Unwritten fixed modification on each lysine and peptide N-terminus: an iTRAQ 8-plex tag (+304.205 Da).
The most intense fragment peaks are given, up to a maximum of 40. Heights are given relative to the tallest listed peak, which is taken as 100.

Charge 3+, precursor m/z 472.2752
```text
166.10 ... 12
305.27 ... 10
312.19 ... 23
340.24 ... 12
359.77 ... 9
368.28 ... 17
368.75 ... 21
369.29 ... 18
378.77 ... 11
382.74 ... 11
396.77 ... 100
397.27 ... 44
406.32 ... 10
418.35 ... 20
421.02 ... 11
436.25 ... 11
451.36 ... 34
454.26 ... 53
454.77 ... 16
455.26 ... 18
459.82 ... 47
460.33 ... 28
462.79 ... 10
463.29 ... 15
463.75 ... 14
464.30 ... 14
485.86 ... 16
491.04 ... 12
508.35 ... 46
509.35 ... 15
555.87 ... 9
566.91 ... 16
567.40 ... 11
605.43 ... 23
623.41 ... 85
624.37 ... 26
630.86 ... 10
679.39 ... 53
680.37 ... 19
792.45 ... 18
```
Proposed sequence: TSWLDGK 85%; else M[Oxidation]GIGGLDK 10%
More than one peptide fits the precursor and some of the fragments.
Modifications: only the fixed ones
Molecular formula: C50[13C]14H103N15[15N]2O18
Precursor mass error: -2.8 ppm
Explained intensity: 53%
Bond coverage: 5 of 6
Precursor neutral mass: 1413.804 Da
Interpreted peaks (best match):
ion	m/z
b_4^2	396.77
y_3	623.41
b_5^2	454.26
b_3	679.39
y_2	508.35
y_1	451.36
y_3 13C	624.37
y_3^2	312.19
y_4^2	368.75
b_3 13C	680.37
b_4	792.45
y_2 13C	509.35
b_1	406.32

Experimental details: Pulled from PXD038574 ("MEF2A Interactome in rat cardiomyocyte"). The sample derives from Rattus norvegicus. Sample details: strain: Sprague Dawley; material: primary neonatal cardiomyocytes; treatment: anti-Flag immunoprecipitation; medium: DMEM/F12 with 10% fetal bovine serum; mixed conditions: 3 Flag-MEF2A transfected and 3 non-transfected control IPs. Proteolysis was carried out with trypsin. Instrument: Orbitrap Fusion; fragmentation: CID. Expect fragment mass errors of up to 0.5 m/z.